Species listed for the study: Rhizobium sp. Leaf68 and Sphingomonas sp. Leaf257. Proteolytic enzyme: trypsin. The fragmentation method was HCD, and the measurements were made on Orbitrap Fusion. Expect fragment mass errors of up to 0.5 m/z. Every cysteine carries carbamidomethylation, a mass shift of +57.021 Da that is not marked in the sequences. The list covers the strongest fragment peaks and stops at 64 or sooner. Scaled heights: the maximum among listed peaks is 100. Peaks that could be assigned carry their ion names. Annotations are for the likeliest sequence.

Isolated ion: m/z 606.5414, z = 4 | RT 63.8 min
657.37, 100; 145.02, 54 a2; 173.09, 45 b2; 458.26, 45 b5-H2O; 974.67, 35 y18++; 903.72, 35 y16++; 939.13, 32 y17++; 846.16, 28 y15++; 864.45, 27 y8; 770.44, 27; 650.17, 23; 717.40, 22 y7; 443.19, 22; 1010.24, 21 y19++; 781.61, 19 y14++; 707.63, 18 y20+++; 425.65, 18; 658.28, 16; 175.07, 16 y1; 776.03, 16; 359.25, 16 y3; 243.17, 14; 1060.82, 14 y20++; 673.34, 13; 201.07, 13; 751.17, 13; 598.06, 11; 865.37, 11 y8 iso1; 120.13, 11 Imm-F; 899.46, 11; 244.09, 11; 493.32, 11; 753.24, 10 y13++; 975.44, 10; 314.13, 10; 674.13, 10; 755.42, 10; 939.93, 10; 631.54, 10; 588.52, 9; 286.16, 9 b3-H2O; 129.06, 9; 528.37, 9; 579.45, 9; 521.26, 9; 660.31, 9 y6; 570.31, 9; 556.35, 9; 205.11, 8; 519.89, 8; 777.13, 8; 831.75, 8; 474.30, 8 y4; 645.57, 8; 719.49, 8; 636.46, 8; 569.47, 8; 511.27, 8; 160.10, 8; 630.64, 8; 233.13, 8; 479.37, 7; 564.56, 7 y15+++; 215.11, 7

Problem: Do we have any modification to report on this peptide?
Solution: The answer is no.

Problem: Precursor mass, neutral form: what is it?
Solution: 2422.136 Da = 4 × (m/z − 1.00728).

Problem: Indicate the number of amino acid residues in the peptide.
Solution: The peptide has 23 residues.

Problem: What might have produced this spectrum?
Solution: TAMTAAADEGFRTHVFGGEDLAR, probability 99%